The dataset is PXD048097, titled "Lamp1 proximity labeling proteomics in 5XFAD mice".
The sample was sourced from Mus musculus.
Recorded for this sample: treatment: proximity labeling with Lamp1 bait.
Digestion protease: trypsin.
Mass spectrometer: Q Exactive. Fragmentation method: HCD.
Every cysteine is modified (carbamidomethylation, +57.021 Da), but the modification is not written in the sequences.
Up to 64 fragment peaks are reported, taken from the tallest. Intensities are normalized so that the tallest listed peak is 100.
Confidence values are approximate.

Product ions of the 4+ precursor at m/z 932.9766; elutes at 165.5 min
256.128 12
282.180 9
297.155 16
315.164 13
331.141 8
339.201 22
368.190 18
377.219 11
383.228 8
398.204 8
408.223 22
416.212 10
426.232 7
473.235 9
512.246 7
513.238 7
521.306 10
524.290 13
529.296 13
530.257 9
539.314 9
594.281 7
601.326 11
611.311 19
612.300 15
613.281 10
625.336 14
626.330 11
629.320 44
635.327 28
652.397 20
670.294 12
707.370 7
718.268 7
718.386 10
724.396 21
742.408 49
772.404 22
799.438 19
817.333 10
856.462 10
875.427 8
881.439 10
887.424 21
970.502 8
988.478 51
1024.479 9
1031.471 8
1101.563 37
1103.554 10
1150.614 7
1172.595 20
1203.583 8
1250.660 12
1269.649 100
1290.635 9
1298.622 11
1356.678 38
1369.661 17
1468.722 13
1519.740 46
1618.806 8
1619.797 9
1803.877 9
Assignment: NVTASGVIPQISLIM[Oxidation]GPCAGGAVYSPALTDFTFMVK
Est. probability: 99%
Other candidates: nothing close
Monoisotopic mass: 3727.8664 Da | Precursor mass error: +2.9 ppm | Intensity explained: 73% | Species: Mus musculus | Order taken from the database: N1-T3, A4-S5, P9-A19, G20-A22, M34-K36
Annotation: SPA internal = 256.128 | PAL internal = 282.180 | b(3)-H2O+ = 297.155 | b(3)+ = 315.164 | IPQ internal = 339.201 | b(4)-H2O+ = 368.190 | y(3)+ = 377.219 | PALT internal = 383.228 | PQIS internal = 426.232 | b(5)+ = 473.235 | b(6)-H2O+ = 512.246 | b(6)-NH3+ = 513.238 | y(4)+ = 524.290 | b(6)+ = 530.257 | PQISL internal = 539.314 | a(7)+ = 601.326 | b(7)-H2O+ = 611.311 | b(7)-NH3+ = 612.300 | y(5)+ = 625.336 | y(11)-H2O++ = 626.330 | b(7)+ = 629.320 | y(11)++ = 635.327 | PQISLI internal = 652.397 | b(8)-H2O+ = 724.396 | b(8)+ = 742.408 | y(6)+ = 772.404 | y(7)+ = 887.424 | y(8)+ = 988.478 | y(9)+ = 1101.563 | b(12)-NH3+ = 1150.614 | y(10)+ = 1172.595 | y(11)+ = 1269.649 | y(12)+ = 1356.678 | y(13)+ = 1519.740 | y(14)+ = 1618.806 | y(31)-H2O++ = 1619.797 | y(17)+ = 1803.877